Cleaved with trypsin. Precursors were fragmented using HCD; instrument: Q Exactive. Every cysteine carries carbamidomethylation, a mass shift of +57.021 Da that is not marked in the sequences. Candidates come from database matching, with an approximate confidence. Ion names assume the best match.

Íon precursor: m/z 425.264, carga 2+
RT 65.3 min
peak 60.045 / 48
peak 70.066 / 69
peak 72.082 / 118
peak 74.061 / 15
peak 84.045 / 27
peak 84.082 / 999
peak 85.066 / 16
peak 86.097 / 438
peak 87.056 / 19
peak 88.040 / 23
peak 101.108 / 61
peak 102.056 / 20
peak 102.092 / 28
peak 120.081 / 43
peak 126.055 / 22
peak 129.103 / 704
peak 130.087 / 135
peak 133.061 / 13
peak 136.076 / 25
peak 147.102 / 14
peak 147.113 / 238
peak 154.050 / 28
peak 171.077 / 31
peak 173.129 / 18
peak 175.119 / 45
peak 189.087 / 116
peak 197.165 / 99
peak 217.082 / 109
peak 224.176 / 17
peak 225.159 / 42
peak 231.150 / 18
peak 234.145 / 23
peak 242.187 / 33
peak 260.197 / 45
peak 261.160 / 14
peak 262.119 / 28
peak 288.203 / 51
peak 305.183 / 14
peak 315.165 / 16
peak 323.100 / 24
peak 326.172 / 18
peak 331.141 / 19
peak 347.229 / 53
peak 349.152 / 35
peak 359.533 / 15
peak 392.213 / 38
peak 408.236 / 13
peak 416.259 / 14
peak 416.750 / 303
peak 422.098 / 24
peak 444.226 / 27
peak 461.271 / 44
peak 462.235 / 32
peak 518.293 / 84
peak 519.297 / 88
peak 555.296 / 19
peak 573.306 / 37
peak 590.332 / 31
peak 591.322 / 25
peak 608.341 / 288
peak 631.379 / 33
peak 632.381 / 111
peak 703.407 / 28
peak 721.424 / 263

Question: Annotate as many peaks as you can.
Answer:
ion	m/z
y1	147.113
y2	260.197
y3	347.229
y4	461.271
y5	608.341
y6	721.424
b2	242.187
b5	590.332
b6	703.407
y1-18	129.103
y1-17	130.087
b2-18	224.176
b2-17	225.159
b5-17	573.306
a1	101.108
parent-18(2+)	416.259
parent-17(2+)	416.750
internal NSL	315.165
internal FNS-18	331.141
internal FNS	349.152
internal LFNS	462.235
imm. S	60.045
imm. K-17	84.082
imm. L/I	86.097
imm. N	87.056
imm. F	120.081

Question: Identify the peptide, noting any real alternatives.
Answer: KLFNSLK
Chance of being right: 99%

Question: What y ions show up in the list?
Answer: y1, y2, y3, y4, y5 and y6.

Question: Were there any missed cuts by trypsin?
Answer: The enzyme failed to cut after K1, giving a count of 1.

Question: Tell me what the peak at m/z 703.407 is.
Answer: m/z 703.407 is labelled b6, which refers to the first 6 residues (KLFNSL), charge 1+.